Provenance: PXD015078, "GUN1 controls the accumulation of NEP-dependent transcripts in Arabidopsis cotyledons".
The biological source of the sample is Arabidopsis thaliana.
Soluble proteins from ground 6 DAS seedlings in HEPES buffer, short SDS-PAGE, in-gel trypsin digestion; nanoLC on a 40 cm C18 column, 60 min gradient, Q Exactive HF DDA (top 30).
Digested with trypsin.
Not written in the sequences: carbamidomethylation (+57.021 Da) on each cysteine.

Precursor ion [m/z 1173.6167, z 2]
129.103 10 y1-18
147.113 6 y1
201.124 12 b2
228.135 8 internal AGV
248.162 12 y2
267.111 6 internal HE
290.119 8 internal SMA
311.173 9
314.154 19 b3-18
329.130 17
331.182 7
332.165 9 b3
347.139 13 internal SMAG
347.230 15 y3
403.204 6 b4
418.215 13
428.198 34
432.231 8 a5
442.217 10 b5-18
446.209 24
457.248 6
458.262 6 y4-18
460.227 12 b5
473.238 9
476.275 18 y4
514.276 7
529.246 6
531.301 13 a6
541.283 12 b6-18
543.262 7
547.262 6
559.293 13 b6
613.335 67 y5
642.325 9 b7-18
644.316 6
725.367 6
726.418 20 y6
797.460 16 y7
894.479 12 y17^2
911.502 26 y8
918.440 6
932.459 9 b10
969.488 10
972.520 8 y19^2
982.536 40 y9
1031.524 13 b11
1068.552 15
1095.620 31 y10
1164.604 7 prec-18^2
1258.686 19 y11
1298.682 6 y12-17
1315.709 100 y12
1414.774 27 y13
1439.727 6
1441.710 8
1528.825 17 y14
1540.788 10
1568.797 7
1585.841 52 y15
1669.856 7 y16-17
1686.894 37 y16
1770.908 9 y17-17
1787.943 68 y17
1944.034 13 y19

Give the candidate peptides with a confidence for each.
ISMAGVTTGNVGYLANAIHEVTK, 0.99